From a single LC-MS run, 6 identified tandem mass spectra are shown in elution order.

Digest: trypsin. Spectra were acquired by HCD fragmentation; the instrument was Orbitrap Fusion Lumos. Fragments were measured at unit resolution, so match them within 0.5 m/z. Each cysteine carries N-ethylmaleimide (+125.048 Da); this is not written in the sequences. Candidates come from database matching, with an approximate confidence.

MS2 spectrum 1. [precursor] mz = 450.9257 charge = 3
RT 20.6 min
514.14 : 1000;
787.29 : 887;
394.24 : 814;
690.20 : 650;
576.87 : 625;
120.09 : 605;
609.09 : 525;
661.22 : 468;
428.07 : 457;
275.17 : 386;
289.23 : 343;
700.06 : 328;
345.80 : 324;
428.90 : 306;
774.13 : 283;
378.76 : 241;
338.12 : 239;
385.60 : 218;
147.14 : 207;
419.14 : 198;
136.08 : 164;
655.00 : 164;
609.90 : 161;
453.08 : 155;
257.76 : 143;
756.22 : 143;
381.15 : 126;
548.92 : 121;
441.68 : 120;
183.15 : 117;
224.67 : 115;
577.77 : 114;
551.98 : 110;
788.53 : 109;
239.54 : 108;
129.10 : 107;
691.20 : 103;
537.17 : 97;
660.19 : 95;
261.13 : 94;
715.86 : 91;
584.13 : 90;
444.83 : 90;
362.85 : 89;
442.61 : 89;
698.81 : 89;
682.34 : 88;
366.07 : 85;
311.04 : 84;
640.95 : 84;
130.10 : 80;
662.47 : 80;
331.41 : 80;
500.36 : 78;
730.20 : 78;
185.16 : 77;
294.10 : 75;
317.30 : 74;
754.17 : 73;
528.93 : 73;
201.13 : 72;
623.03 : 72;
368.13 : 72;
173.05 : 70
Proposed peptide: RHSPVLFPNVGK, 99%
Formula: C62H99N19O15 | Precursor mass error: -1.1 ppm | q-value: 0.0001
Assigned peaks:
120.09: Imm-F
147.14: y1
239.54: b4^2
289.23: b5^2
294.10: b2
331.41: y6^2
345.80: b6^2
381.15: b3
419.14: b7^2
444.83: precursor-H2O^3
514.14: y5
661.22: y6
690.20: b6
691.20: b6 isotope
774.13: y7

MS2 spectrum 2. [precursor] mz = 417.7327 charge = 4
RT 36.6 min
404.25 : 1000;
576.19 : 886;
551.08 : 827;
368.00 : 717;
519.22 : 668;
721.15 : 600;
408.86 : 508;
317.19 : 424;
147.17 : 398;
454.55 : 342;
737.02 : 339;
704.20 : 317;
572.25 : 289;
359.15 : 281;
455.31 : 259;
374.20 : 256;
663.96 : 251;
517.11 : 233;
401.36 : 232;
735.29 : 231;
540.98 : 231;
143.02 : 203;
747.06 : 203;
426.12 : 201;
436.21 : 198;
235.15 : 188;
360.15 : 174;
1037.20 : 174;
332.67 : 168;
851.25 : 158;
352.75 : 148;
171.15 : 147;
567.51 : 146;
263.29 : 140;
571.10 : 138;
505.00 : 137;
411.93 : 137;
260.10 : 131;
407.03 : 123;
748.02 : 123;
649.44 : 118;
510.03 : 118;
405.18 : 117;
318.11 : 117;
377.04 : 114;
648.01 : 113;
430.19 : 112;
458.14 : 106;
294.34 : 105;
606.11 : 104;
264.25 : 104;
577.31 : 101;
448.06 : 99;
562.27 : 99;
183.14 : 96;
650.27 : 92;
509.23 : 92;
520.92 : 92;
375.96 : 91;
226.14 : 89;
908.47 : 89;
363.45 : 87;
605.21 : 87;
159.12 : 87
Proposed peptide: KPIHEVFGENLSGLK, 99%
Formula: C76H122N20O22 | Precursor mass error: -1.5 ppm | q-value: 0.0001
Assigned peaks:
147.17: y1
159.12: y3^2
226.14: b2
260.10: y2
317.19: y3
352.75: b6^2
404.25: y4
405.18: y4 isotope
408.86: y8^2
426.12: b7^2
454.55: b8^2
519.22: b9^2
567.51: b10-H2O^2
576.19: b10^2
605.21: b5
704.20: b6
908.47: b8

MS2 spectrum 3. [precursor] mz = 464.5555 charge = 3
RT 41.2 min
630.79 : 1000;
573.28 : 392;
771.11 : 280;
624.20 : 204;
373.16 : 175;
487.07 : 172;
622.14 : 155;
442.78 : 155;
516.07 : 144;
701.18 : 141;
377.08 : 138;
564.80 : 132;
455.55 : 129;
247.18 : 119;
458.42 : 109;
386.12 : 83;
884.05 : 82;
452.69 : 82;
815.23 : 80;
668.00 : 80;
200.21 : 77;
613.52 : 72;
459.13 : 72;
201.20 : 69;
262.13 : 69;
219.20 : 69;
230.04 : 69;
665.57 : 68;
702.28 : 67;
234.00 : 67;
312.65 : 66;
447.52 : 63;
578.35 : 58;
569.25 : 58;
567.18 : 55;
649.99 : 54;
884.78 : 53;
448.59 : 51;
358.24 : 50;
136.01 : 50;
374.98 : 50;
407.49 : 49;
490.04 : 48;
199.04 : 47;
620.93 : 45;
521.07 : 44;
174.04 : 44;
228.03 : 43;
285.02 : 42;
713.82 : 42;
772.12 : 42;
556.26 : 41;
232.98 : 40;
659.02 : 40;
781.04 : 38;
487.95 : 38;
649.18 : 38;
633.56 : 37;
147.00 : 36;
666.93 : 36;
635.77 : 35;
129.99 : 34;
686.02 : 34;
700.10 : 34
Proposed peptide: MDNFIFHNPTR, 99%
Formula: C62H90N18O17S | Precursor mass error: -0.4 ppm | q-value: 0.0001
Assigned peaks:
247.18: b2
312.65: y5^2
373.16: y3
386.12: y6^2
442.78: y7^2
458.42: precursor-H2O^3
487.07: y4
487.95: y4 isotope
490.04: b4-H2O
516.07: y8^2
573.28: y9^2
622.14: y10-NH3^2 or y10-H2O^2
624.20: y5
630.79: y10^2
771.11: y6
772.12: y6 isotope

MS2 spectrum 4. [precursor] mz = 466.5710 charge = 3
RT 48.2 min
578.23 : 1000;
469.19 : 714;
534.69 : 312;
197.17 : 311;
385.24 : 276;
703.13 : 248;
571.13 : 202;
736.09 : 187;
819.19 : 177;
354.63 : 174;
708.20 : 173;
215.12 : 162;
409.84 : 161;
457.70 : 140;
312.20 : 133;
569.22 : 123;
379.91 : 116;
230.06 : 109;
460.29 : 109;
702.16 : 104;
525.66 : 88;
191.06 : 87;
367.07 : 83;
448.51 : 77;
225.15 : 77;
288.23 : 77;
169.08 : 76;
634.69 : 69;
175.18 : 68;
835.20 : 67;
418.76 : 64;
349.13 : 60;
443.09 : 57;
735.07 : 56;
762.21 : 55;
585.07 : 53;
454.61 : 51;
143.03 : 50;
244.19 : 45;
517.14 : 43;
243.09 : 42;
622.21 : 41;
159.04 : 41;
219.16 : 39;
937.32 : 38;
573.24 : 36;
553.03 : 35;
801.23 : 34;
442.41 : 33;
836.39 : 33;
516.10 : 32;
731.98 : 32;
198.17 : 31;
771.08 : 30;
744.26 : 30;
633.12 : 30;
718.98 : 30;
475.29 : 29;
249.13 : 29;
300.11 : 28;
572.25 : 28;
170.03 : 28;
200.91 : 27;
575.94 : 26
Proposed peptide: ELSMTQHWPIR, 99%
Formula: C62H96N18O17S | Precursor mass error: -0.7 ppm | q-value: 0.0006
Assigned peaks:
159.04: Imm-W
215.12: a2
243.09: b2
288.23: y2
354.63: y5^2
367.07: y3-H2O
385.24: y3
418.76: y6^2
443.09: b4-H2O
469.19: y7^2
525.66: y8-H2O^2
534.69: y8^2
569.22: y9-H2O^2
571.13: y4
572.25: y4 isotope
578.23: y9^2
634.69: y10^2
708.20: y5
819.19: y6-NH3
937.32: y7

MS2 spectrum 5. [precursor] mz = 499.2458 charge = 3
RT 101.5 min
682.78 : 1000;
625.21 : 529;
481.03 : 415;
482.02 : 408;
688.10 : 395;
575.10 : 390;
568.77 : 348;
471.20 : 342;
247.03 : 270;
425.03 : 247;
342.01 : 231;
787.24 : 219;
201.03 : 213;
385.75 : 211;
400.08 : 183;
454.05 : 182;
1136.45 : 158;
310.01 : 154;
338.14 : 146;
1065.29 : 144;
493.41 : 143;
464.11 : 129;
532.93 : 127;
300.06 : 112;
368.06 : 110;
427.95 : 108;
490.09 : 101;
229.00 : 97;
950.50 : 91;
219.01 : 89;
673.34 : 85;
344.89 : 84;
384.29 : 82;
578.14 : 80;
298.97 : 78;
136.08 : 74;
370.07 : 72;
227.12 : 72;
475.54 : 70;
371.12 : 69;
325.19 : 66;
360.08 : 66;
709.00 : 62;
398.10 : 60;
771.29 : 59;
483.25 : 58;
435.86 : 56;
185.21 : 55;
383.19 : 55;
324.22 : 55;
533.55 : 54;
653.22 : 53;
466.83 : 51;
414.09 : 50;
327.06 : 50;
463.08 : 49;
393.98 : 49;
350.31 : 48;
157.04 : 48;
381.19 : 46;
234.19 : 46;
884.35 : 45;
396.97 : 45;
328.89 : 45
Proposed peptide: MDLADYVLGHFSK, 99%
Formula: C68H102N16O20S | Precursor mass error: -1.4 ppm | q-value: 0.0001
Assigned peaks:
136.08: Imm-Y
219.01: a2
229.00: b2-H2O
247.03: b2
342.01: b3-H2O
344.89: y6^2
360.08: b3
381.19: y3
393.98: y7^2
475.54: y8^2
490.09: b9^2
493.41: precursor-H2O^3
532.93: y9^2
568.77: y10^2
575.10: y5
625.21: y11^2
682.78: y12^2
688.10: y6
709.00: b6
787.24: y7
950.50: y8
1065.29: y9
1136.45: y10

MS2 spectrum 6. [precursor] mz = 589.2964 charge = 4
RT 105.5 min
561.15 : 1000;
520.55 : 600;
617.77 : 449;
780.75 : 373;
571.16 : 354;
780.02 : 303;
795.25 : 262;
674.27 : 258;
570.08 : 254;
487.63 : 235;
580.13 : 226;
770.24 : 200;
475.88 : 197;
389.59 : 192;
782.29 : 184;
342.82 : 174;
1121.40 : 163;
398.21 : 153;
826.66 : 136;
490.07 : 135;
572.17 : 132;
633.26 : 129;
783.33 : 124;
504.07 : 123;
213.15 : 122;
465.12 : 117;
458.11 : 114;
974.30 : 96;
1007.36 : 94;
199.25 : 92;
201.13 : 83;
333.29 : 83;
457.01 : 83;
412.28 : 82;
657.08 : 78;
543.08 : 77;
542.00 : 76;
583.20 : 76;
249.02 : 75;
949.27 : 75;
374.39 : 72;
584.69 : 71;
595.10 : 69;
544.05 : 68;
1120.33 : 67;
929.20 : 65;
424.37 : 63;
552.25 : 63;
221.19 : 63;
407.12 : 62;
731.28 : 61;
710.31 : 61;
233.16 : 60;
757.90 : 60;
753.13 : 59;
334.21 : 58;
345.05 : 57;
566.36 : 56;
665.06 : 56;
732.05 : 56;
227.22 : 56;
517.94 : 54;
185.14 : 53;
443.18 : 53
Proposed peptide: GDFHIPQPDIIFSETHITMR, 99%
Formula: C106H160N28O31S | Precursor mass error: +1.7 ppm | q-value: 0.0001
Assigned peaks:
398.21: b7^2
407.12: y3
412.28: y10^3
457.01: b4
487.63: y8^2
504.07: b9^2
520.55: y13^3
561.15: b10^2 or y9^2
570.08: b5
617.77: y10^2
633.26: y16^3
657.08: y5
674.27: y11^2
780.75: y13^2
795.25: b7
974.30: y8
1007.36: b9
1120.33: b10
1121.40: y9